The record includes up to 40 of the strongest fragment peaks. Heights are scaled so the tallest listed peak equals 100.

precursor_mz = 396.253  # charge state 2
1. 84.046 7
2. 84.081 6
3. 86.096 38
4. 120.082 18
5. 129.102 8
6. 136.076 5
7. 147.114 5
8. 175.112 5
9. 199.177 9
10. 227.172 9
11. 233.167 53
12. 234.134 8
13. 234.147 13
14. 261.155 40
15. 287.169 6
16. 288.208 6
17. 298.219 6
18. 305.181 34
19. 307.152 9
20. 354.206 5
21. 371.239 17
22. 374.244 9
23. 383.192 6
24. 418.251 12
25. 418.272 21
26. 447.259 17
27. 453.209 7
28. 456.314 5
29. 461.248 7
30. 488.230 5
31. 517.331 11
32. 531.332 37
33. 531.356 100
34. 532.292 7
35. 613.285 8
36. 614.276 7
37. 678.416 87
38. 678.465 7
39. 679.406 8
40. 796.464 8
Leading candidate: IFLIASK
Confidence: 0.60
Runners-up: LFIIASK 0.35
I/L variants: identical fragment masses.
Observed mass: 790.491 Da
Ion assignments (top candidate):
84.081: imm. K-NH3
86.096: imm. L/I
120.082: imm. F
129.102: y1-H2O
147.114: y1
233.167: a2
234.147: y2
261.155: b2
287.169: y3-H2O
305.181: y3
374.244: b3
418.272: y4
531.356: y5
678.416: y6

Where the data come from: The sample originates from Homo sapiens. Cleavage enzyme: trypsin. Acquired on TripleTOF 5600.